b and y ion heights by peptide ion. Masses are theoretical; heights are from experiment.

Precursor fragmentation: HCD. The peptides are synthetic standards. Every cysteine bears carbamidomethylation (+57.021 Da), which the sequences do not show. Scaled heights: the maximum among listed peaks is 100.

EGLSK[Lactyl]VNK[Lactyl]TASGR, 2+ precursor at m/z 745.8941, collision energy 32
(175.119, 16) "y1"
(187.071, 36) "b2"
(232.140, 10) "y2"
(300.155, 10) "b3"
(319.172, 28) "y3"
(387.187, 9) "b4"
(390.210, 31) "y4"
(491.257, 36) "y5"
(551.293, 22) "b9 2+"
(552.804, 1) "y9 2+"
(587.304, 6) "b5"
(596.320, 5) "y10 2+"
(652.862, 1) "y11 2+"
(686.372, 5) "b6"
(691.373, 28) "y6"
(800.415, 1) "b7"
(805.416, 100) "y7"
(904.485, 84) "y8"
(1000.531, 1) "b8"
(1101.579, 1) "b9"
(1104.601, 22) "y9"
(1172.616, 1) "b10"
(1191.633, 25) "y10"
(1304.717, 1) "y11"

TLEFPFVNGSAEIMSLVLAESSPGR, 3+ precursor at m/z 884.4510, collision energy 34
(175.119, 54) "y1"
(215.139, 68) "b2"
(252.132, 9) "y5 2+"
(329.193, 56) "y3"
(344.182, 48) "b3"
(416.225, 43) "y4"
(491.250, 11) "b4"
(503.257, 58) "y5"
(632.300, 51) "y6"
(703.337, 100) "y7"
(816.421, 99) "y8"
(834.440, 18) "b7"
(915.489, 60) "y9"
(948.483, 10) "b8"
(1028.573, 21) "y10"
(1115.605, 37) "y11"
(1246.646, 20) "y12"
(1292.616, 38) "b12"
(1405.700, 11) "b13"
(1488.773, 9) "y14"

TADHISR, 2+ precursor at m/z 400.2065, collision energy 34
(173.092, 2) "b2"
(175.119, 100) "y1"
(262.151, 2) "y2"
(288.119, 2) "b3"
(375.235, 2) "y3"
(538.262, 7) "b5"

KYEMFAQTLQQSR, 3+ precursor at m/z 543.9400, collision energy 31
(175.119, 20) "y1"
(195.608, 1) "y3 2+"
(211.108, 1) "b3 2+"
(259.638, 2) "y4 2+"
(262.151, 19) "y2"
(276.628, 1) "b4 2+"
(292.166, 4) "b2"
(316.180, 6) "y5 2+"
(350.162, 6) "b5 2+"
(366.704, 1) "y6 2+"
(385.681, 11) "b6 2+"
(390.210, 34) "y3"
(421.208, 7) "b3"
(449.710, 1) "b7 2+"
(466.251, 1) "y8 2+"
(518.268, 100) "y4"
(552.249, 19) "b4"
(556.776, 1) "b9 2+"
(631.352, 43) "y5"
(699.317, 42) "b5"
(728.350, 1) "b12 2+"
(732.400, 53) "y6"
(751.359, 1) "y12 2+"
(770.354, 25) "b6"
(860.458, 10) "y7"
(898.413, 9) "b7"
(931.496, 2) "y8"
(999.460, 6) "b8"
(1078.564, 1) "y9"
(1112.544, 1) "b9"

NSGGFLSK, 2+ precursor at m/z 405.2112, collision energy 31
(147.113, 82) "y1"
(202.082, 40) "b2"
(234.145, 71) "y2"
(247.652, 1) "y4 2+"
(276.163, 10) "y5 2+"
(316.125, 2) "b4"
(347.229, 88) "y3"
(348.190, 19) "y7 2+"
(494.297, 17) "y4"
(551.319, 32) "y5"
(608.340, 100) "y6"
(663.310, 2) "b7"
(695.372, 40) "y7"